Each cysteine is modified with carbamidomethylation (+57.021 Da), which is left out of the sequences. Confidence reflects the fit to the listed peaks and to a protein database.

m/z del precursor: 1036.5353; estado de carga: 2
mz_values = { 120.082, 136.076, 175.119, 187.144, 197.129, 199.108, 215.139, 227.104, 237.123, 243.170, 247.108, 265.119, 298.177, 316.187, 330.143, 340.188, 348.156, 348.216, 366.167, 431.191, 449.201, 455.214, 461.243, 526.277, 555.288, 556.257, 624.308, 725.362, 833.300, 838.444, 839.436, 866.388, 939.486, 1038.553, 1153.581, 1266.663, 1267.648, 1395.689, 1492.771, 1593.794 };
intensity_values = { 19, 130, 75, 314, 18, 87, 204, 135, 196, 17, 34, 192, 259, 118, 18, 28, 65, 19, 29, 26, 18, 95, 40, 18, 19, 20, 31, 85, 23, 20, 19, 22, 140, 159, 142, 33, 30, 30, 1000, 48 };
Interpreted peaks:
175.119 y1
624.308 y5
725.362 y6
838.444 y7
939.486 y8
1038.553 y9
1153.581 y10
1266.663 y11
1395.689 y12
1492.771 y13
1593.794 y14
215.139 b2
316.187 b3
197.129 b2-H2O
298.177 b3-H2O
461.243 b4-H2O
187.144 a2
199.108 int TP
227.104 int PE
237.123 int TY-CO
247.108 int TY-H2O
265.119 int TY
340.188 int PEL
348.156 int TYT-H2O
366.167 int TYT
455.214 int PELD
136.076 immonium Y
First choice: TLTYTPELDVTLTNATYR [99%]
PTMs: none
Chemical formula: C92H146N22O32
Calculated mass: 2071.0474 Da
Precursor mass error: +4.2 ppm
Explained intensity: 93%
Protein: Uncharacterized protein (HMPREF9195_00888, A0AA87NR89)
Measured neutral mass: 2071.056 Da

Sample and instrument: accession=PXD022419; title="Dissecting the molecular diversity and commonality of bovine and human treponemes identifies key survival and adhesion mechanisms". The sample: material: cell pellet. For digestion, trypsin was used. Analysis was carried out on Q Exactive.